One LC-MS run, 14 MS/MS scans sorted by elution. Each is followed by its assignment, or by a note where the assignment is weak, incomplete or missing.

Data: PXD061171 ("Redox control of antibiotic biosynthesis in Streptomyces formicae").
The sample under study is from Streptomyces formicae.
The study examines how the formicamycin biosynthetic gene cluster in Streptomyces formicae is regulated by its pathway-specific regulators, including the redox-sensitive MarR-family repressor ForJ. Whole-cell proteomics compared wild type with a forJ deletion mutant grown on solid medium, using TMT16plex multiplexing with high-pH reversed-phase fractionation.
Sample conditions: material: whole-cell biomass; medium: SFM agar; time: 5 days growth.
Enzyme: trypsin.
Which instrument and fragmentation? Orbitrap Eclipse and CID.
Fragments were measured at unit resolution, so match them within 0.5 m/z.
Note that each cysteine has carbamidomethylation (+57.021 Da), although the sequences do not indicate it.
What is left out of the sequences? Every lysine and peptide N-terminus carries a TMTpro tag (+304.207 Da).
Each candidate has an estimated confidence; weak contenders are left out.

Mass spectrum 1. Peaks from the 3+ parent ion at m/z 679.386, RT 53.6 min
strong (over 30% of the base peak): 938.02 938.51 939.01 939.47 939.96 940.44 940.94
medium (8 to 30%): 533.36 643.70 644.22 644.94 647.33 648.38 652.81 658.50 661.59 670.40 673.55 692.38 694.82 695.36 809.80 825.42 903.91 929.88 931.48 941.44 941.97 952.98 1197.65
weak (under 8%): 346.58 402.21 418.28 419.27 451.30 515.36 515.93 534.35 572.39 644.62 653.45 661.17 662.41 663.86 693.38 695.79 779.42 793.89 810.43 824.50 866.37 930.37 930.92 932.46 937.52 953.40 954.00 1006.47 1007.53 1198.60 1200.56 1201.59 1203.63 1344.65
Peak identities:
451.30	y(1) +K
692.38	y(4) +PGS
779.42	y(5) +S
1006.47	y(7) +NL
694.82	y(10)^2 +RPE
809.80	y(13)^2 +GGD
418.28	b(1) +L
647.33	b(4) +GGD
402.21	b(5)^2 +R
572.39	b(8)^2 +PEN
693.38	y(4) isotope
Assignment: LGGDRPENLSPGSK at M+1
Conf.: 75%
Alternative assignments: none found

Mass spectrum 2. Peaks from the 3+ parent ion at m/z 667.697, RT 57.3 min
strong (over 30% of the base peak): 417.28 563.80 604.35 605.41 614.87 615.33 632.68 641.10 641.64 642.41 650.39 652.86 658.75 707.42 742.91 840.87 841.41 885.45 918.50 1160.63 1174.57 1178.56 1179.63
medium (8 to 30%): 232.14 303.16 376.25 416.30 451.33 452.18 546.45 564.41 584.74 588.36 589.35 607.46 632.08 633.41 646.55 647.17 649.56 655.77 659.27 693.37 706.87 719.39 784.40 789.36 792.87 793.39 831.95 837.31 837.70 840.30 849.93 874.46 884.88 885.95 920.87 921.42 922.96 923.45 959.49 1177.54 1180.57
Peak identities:
232.14	y(2) +GR
303.16	y(3) +A
416.30	y(4) +L
588.36	y(6) +AT
659.27	y(7) +A
874.46	y(9) +SQ
650.39	y(13)^2
604.35	b(3) +VAE
563.80	b(8)^2
607.46	b(9)^2 +S
706.87	b(11)^2 +QA
793.39	b(13)^2 +AT
849.93	b(14)^2 +L
885.45	b(15)^2 +A
376.25	a(1)
605.41	b(3) isotope
Assignment: VAEPPEQASQAATLAGR at M+1
Conf.: 90%
Alternative assignments: none found

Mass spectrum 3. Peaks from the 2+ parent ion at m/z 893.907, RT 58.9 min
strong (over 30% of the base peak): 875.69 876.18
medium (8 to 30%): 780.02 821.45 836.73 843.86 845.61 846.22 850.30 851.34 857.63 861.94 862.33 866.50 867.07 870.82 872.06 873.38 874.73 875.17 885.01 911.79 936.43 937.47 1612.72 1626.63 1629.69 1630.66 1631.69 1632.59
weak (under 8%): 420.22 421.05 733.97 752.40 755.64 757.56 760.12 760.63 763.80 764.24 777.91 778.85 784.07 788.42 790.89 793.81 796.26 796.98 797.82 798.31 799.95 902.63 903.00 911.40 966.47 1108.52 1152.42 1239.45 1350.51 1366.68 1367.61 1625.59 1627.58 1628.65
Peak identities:
850.30	y(7)
1366.68	y(12)
420.22	b(1) +D
821.45	b(5)
936.43	b(6) +D
1108.52	b(8) +TA
851.34	y(7) isotope
Assignment: DQSADDTAWAMDR at M+1
Conf.: 40%
Alternative assignments: none found

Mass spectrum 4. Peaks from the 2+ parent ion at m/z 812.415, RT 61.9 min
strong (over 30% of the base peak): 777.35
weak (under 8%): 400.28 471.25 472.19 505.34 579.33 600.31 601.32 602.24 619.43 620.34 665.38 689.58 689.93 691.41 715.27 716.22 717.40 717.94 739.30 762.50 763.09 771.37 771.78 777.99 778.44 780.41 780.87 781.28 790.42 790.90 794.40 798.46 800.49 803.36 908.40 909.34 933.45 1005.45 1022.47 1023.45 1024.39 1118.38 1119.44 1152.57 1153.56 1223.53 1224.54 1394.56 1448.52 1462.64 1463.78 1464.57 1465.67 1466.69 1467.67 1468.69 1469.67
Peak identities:
471.25	y(4)
600.31	y(5) +E
715.27	y(6) +D
691.41	b(3) +SLW
1022.47	b(6) +TDD
Assignment: SLWTDDEAPQR at M+2
Conf.: 70%
Alternative assignments: none found

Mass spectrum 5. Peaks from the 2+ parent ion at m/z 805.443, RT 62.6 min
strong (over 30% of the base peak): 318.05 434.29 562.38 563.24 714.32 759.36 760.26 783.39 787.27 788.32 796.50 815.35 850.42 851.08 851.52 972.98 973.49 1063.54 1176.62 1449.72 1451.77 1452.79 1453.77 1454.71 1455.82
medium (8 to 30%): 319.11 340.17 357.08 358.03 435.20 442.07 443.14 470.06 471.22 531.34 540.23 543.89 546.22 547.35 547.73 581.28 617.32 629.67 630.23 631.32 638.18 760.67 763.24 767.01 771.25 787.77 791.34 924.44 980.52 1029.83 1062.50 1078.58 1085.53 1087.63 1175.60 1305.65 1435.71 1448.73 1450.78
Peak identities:
531.34	y(5)
630.23	y(6) +V
759.36	y(7) +E
1062.50	y(10) +STD
1175.60	y(11) +I
434.29	b(1) +E
850.42	b(5)
1078.58	b(7) +EV
Assignment: EISTDEVATAIR at M+1
Conf.: 75%
Alternative assignments: none found

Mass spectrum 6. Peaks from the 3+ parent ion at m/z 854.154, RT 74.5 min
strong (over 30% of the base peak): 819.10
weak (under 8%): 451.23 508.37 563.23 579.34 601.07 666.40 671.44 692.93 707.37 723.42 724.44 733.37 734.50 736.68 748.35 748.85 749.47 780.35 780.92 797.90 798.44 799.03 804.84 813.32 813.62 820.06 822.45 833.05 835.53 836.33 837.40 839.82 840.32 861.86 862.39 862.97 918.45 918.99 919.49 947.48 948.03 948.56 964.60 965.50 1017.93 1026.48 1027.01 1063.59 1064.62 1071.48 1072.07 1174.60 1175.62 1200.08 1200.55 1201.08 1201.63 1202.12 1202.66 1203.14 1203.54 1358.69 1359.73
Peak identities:
508.37	y(2) +GK
723.42	y(5) +GSA
836.33	y(6) +I
964.60	y(7) +Q
1200.55	y(9) +HV
862.97	y(15)^2
733.37	b(4)
797.90	b(13)^2
724.44	y(5) isotope
734.50	b(4) isotope
837.40	y(6) isotope
Assignment: ISEVTGPADIAHVQIGSAGK at M+2
Conf.: 99%
Alternative assignments: none found

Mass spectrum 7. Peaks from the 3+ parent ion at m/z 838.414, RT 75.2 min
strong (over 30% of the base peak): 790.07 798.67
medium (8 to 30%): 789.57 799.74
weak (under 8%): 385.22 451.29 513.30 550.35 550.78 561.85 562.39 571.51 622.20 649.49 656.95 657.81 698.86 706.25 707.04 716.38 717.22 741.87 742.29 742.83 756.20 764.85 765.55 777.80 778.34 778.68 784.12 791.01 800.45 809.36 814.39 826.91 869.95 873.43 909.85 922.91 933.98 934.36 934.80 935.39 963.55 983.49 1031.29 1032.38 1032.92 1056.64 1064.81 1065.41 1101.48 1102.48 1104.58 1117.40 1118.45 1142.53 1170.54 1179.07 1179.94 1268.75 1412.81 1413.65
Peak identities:
385.22	y(3) +PLR
513.30	y(4) +Q
814.39	y(6) +WD
1101.48	y(9) +ADT
790.07	b(13)-18^2
Assignment: AYTADQSVDGVADTWDQPLR at M+1
Conf.: 75%
Alternative assignments: none found

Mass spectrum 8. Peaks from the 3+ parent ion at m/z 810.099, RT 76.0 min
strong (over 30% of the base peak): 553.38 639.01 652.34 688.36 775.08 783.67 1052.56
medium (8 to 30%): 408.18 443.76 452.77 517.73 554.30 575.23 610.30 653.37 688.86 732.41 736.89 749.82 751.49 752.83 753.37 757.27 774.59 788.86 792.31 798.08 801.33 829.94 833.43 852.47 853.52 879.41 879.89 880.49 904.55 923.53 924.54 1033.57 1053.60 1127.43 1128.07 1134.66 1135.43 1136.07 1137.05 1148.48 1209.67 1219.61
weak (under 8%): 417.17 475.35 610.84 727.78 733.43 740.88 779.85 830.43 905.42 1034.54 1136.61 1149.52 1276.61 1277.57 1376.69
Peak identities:
553.38	y(5)
652.34	y(6) +V
751.49	y(7) +V
852.47	y(8) +T
923.53	y(9) +A
1052.56	y(10) +E
798.08	y(16)^2
475.35	b(2) +AV
732.41	b(4) +QE
833.43	b(5) +T
904.55	b(6) +A
1033.57	b(7) +E
1148.48	b(8) +D
1219.61	b(9) +A
1276.61	b(10) +G
639.01	b(10)^2
688.36	b(11)^2 +V
752.83	b(12)^2 +E
408.18	y(3)-17
1134.66	y(11)-17
1376.69	y(14)-18
829.94	b(14)-18^2
879.41	b(15)-18^2
788.86	b(13)^2 or y(16)-18^2
554.30	y(5) isotope
924.54	y(9) isotope
1149.52	b(8) isotope
Assignment: AVQETAEDAGVEATVVGALHR at M+1
Conf.: 99%
Alternative assignments: none found

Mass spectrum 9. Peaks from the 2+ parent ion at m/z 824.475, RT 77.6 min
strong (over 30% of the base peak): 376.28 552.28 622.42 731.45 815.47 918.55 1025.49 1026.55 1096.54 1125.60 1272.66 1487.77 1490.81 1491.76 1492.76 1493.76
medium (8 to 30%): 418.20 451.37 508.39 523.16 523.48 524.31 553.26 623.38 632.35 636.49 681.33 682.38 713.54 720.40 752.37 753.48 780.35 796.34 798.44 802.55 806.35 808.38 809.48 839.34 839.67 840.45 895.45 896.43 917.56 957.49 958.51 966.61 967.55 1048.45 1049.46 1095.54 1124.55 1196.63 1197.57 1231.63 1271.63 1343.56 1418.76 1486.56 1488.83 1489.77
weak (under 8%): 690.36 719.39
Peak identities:
451.37	y(1) +K
552.28	y(2) +T
681.33	y(3) +E
752.37	y(4) +A
1025.49	y(6) +WS
1124.55	y(7) +V
1271.63	y(8) +F
636.49	y(8)^2
376.28	b(1) +A
523.48	b(2) +F
622.42	b(3) +V
808.38	b(4) +W
895.45	b(5) +S
966.61	b(6) +A
1095.54	b(7) +E
1196.63	b(8) +T
553.26	y(2) isotope
623.38	b(3) isotope
Assignment: AFVWSAETK at M+1
Conf.: 99%
Alternative assignments: none found

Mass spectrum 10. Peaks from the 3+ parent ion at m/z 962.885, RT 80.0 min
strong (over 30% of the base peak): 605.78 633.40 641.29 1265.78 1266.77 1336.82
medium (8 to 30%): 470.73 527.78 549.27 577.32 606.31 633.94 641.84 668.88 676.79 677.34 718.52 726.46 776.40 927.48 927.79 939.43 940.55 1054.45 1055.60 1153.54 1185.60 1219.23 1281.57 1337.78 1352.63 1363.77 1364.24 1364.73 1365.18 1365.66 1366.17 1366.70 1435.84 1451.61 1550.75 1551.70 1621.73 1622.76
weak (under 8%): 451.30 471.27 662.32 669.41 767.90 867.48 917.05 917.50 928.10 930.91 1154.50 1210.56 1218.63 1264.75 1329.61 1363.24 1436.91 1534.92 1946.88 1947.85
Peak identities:
451.30	y(1) +K
940.55	y(3) +GK
471.27	y(3)^2
1055.60	y(4) +N[Deamidated]
1265.78	y(6) +PL
633.40	y(6)^2
1336.82	y(7) +A
668.88	y(7)^2
1435.84	y(8) +V
718.52	y(8)^2
1534.92	y(9) +V
767.90	y(9)^2
867.48	y(12)^2 +GAA
917.50	y(13)^2 +V
549.27	b(2) +ED
662.32	b(3) +I
776.40	b(4) +N
939.43	b(5) +Y
1054.45	b(6) +D
1153.54	b(7) +V
577.32	b(7)^2
1210.56	b(8) +G
605.78	b(8)^2
1281.57	b(9) +A
641.29	b(9)^2
1352.63	b(10) +A
676.79	b(10)^2
1451.61	b(11) +V
726.46	b(11)^2
1550.75	b(12) +V
1621.73	b(13) +A
1946.88	b(16) +PLN[Deamidated]
1154.50	b(7) isotope
1266.77	y(6) isotope
1337.78	y(7) isotope
1436.91	y(8) isotope
1551.70	b(12) isotope
1622.76	b(13) isotope
1947.85	b(16) isotope
Assignment: EDINYDVGAAVVAPLN[Deamidated]GKK
Conf.: 99%
Alternative assignments: none found

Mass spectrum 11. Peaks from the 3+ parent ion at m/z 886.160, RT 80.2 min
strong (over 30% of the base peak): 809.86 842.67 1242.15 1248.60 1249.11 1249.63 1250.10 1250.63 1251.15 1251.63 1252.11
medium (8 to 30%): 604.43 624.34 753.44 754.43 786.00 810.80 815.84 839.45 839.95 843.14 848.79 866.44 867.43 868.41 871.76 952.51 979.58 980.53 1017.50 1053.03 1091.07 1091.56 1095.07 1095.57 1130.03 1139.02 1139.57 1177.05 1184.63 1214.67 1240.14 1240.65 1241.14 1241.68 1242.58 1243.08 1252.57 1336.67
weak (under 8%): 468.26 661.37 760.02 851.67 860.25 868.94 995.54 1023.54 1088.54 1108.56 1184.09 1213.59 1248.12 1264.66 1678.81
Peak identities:
1023.54	y(6)
604.43	y(8)^2 +AI
1336.67	y(9) +E
839.45	y(13)^2
952.51	y(15)^2 +LI
1017.50	y(16)^2 +E
1095.57	y(18)^2 +GV
468.26	b(1) +Y
624.34	b(3) +GV
753.44	b(4) +E
866.44	b(5) +L
979.58	b(6) +I
661.37	b(10)^2
1091.56	b(15)^2
1184.63	b(17)^2 +GE
1242.15	b(18)^2 +D
754.43	b(4) isotope
Assignment: YGVELIGANVEAIN[Deamidated]KGEDR
Conf.: 45%
Alternative assignments: none found

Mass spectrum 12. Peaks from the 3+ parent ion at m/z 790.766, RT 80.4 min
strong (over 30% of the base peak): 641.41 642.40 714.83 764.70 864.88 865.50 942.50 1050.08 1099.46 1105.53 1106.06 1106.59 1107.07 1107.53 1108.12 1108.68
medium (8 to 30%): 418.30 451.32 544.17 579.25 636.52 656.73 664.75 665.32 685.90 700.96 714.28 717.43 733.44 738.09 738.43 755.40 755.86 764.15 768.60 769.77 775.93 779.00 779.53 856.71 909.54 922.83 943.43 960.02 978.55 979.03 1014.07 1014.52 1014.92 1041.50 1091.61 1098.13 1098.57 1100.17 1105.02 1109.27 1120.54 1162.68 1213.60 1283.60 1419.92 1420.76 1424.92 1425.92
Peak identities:
641.41	y(6)
942.50	y(8) +WD
1041.50	y(9) +V
1098.57	y(10) +G
1283.60	y(12) +AN
544.17	b(7)^2
636.52	b(9)^2 +AN
665.32	b(10)^2 +G
714.83	b(11)^2 +V
864.88	b(13)^2 +WD
978.55	b(15)^2 +NL
1014.52	b(16)^2 +A
1098.13	b(18)^2 +AP
738.43	y(7)-18
943.43	y(8) isotope
Assignment: RIPFPGNANGVWDNLAAPR at M+1
Conf.: 95%
Alternative assignments: none found

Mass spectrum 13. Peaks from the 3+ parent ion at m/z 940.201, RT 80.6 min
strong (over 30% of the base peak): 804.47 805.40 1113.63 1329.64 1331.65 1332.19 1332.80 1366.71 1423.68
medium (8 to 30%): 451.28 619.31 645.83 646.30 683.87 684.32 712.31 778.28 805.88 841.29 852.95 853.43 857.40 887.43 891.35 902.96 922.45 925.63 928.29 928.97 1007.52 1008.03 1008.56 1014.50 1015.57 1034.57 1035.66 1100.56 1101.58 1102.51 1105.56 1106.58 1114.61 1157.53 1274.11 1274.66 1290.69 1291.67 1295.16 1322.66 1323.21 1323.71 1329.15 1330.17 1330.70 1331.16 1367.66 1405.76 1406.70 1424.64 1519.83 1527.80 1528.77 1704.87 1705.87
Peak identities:
1034.57	y(6)
1105.56	y(7) +A
646.30	y(9)^2 +N[Deamidated]A
1406.70	y(10) +D
1519.83	y(11) +L
1705.87	y(12) +W
853.43	y(12)^2
902.96	y(13)^2 +V
1008.03	y(15)^2 +PL
1100.56	y(17)^2 +GQ
1157.53	y(18)^2 +N
619.31	b(3) +TVN
804.47	b(5) +GQ
1014.50	b(7) +PL
1113.63	b(8) +V
1527.80	b(11) +WLD
857.40	b(13)^2 +N[Deamidated]A
1274.11	b(18)^2
1322.66	b(19)^2 +P
805.40	b(5) isotope
1015.57	b(7) isotope
1035.66	y(6) isotope
1114.61	b(8) isotope
Assignment: TVNGQPLVWLDN[Deamidated]AATTQKPR
Conf.: 55%
Alternative assignments: TVNGQPLVWLDNAATTQ[Deamidated]KPR (20%); TVNGQPLVWLDNAATTQKPR at M+1 (15%)
The extra dalton could be deamidation or an isotope peak.

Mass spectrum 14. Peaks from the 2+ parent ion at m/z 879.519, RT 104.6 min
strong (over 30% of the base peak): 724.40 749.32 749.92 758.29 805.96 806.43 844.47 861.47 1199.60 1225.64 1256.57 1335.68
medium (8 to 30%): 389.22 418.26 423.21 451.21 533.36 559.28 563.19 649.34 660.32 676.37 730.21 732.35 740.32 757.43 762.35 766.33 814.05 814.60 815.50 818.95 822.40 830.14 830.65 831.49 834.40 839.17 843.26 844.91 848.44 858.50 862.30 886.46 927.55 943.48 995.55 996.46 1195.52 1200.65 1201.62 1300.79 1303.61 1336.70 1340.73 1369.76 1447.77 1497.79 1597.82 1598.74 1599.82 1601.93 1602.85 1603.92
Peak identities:
757.43	y(6)
814.60	y(7) +G
927.55	y(8) +L
418.26	b(1) +L
533.36	b(2) +D
830.65	b(5) +ALI
943.48	b(6) +L
740.32	y(6)-17
831.49	b(5) isotope
Assignment: LDALILGAEVPWR at M+1
Conf.: 50%
Alternative assignments: none found